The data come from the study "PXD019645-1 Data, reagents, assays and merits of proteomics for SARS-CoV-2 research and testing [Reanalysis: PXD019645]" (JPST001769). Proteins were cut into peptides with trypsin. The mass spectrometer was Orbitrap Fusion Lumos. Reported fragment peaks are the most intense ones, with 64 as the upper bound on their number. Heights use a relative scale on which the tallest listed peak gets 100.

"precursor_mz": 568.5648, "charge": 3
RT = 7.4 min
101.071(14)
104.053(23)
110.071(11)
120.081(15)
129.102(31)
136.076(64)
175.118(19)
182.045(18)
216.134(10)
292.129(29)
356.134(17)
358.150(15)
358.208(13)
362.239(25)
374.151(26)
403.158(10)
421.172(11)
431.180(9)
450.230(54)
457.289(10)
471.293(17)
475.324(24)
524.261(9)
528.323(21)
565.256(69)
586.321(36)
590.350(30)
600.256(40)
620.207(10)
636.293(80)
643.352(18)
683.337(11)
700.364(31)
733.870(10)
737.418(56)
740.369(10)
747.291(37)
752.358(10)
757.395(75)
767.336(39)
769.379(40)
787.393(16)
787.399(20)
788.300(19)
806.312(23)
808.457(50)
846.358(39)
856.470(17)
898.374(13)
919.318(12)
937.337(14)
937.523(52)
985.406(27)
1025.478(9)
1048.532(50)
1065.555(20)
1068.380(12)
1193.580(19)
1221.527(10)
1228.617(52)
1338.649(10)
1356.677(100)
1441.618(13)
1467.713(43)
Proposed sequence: DM(+15.99)GYHVSMMADSTSR (99%)
Molecular formula: C67H106N20O26S3
Matched intensity: 28%
Backbone bonds with an ion: 10 of 14
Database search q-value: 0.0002
Neutral mass: 1702.673 Da
Residues the ladder does not order: D1-M2, G3-Y4, S12-S14
Peak assignments:
636.293 → y6
565.256 → y5
136.076 → imm(Y)
450.230 → y4
767.336 → y7
985.406 → y9
104.053 → imm(M)
806.312 → b7
788.300 → b7-H2O
175.118 → y1
358.150 → internal GYH
898.374 → y8
1441.618 → y13
110.071 → imm(H)
1221.527 → y11
620.207 → b5